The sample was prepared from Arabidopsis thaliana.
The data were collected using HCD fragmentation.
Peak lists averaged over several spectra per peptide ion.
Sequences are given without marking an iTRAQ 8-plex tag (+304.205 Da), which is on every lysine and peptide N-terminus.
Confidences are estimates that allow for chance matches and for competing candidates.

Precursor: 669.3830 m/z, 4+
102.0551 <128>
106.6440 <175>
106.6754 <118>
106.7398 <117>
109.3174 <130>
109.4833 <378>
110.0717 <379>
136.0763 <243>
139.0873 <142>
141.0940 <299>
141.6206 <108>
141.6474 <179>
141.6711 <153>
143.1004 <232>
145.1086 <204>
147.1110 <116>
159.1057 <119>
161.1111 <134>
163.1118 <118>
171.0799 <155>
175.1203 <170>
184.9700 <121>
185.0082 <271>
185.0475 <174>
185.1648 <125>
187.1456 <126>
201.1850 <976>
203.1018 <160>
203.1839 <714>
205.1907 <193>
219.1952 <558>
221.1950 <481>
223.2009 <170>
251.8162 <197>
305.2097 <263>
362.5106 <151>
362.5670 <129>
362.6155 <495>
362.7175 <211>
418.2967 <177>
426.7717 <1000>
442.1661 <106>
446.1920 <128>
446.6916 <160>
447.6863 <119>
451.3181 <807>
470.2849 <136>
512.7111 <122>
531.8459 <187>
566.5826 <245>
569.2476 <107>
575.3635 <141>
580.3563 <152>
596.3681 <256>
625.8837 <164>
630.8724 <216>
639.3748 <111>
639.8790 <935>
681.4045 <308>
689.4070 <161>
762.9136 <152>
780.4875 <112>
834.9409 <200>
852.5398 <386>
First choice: KDPLESMDSGILVTEK - 99%
Molecular formula: C96[13C]21H200N27[15N]3O37S
Calculated mass: 2673.5027 Da
Protein: Magnesium-chelatase subunit ChlI-2, chloroplastic (CHLI2, Q5XF33)
Position in protein: 397-412
Organism: Arabidopsis thaliana
Residues whose order the peaks leave open: K1-D2, P3-L4, M7-D8, S9-G10
Peak identities:
426.7717 b2^2
639.8790 b6^2
451.3181 y1
852.5398 b2
681.4045 y3
305.2097 cleaved tag
596.3681 b5^2
630.8724 b6-H2O^2
834.9409 b10^2
531.8459 b4^2
762.9136 b8^2
580.3563 y2
102.0551 imm(E)
780.4875 y4